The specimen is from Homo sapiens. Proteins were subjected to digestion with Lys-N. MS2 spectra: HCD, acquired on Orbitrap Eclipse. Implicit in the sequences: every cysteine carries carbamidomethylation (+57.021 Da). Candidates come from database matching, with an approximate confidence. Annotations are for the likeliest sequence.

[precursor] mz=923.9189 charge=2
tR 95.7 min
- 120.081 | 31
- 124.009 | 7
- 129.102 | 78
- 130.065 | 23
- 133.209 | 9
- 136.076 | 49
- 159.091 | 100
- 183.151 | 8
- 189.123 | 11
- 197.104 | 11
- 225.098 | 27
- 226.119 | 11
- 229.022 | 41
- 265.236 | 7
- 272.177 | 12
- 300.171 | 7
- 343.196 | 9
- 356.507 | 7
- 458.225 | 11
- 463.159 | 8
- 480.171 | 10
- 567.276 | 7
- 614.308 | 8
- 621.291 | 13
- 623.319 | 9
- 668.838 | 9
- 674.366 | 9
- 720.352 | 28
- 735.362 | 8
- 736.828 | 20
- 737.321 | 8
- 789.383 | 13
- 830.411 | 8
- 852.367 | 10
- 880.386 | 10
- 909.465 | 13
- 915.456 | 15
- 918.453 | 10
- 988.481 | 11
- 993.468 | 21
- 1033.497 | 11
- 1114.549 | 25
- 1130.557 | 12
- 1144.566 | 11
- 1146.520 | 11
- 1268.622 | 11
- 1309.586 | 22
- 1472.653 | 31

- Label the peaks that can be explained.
  - 189.123: y2
- 343.196: b3
- 458.225: b4
- 621.291: b5
- 720.352: b6
- 880.386: b7
- 993.468: b8
- 1309.586: b11
- 1472.653: b12
- 736.828: b12^2
- 226.119: b2-H2O
- 480.171: int. SDNY
- 136.076: immonium Y
- 159.091: immonium W

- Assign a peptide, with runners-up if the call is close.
  KDVDYVCISDNYWLG [99%]

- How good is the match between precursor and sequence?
  A theoretical m/z of 923.9195 puts the error at -0.6 ppm.

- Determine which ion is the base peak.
  The ion at m/z 159.091 is immonium W, corresponding to the immonium ion of tryptophan.

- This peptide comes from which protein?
  Cytosolic non-specific dipeptidase (CNDP2, Q96KP4), residues 186 to 200.

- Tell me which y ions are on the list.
  y2.